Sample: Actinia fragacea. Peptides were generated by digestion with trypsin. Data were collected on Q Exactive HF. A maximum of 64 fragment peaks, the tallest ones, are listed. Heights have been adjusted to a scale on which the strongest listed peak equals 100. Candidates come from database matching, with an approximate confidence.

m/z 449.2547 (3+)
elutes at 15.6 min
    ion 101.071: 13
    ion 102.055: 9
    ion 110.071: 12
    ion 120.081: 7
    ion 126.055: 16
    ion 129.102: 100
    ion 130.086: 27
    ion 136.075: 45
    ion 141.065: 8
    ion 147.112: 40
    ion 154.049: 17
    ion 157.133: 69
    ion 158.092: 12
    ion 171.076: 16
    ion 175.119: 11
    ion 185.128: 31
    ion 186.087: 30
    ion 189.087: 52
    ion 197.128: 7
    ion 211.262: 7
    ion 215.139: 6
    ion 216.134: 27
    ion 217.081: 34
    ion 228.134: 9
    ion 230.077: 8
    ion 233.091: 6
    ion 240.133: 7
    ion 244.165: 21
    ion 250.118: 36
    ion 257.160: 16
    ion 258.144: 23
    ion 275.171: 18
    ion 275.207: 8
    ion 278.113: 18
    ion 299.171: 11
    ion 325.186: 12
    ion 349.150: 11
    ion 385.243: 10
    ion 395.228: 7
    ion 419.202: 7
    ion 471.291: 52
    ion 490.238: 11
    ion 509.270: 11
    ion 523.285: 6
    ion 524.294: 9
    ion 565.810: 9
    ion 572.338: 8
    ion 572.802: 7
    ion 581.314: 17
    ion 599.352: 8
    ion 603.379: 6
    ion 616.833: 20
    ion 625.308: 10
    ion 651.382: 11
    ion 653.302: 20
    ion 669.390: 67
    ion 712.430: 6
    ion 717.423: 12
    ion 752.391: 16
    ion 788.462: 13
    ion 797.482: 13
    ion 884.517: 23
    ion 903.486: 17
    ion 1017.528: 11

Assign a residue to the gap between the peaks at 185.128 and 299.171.
Peak-to-peak difference 114.043; matches asparagine (N), residue mass 114.043.

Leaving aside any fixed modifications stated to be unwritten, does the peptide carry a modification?
No, none to report.

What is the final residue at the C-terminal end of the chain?
Lysine, K.

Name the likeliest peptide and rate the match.
LANYSKPTPVQK, probability 99%

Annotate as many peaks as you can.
[(147.112, "y1 +K"), (275.171, "y2 +Q"), (471.291, "y4 +PV"), (572.338, "y5 +T"), (669.390, "y6 +P"), (797.482, "y7 +K"), (884.517, "y8 +S"), (524.294, "y9 2+ +Y"), (581.314, "y10 2+ +N"), (616.833, "y11 2+ +A"), (185.128, "b2 +LA"), (299.171, "b3 +N"), (129.102, "y1-H2O"), (130.086, "y1-NH3"), (257.160, "y2-H2O"), (258.144, "y2-NH3"), (651.382, "y6-H2O"), (572.802, "y10-NH3 2+"), (157.133, "a2"), (158.092, "internal AN-CO"), (186.087, "internal AN"), (197.128, "internal PV"), (216.134, "internal SK"), (228.134, "internal VQ"), (250.118, "internal NY-CO"), (278.113, "internal NY"), (325.186, "internal PVQ"), (349.150, "internal ANY"), (395.228, "internal PTPV"), (523.285, "internal PTPVQ"), (101.071, "imm. Q"), (136.075, "imm. Y")]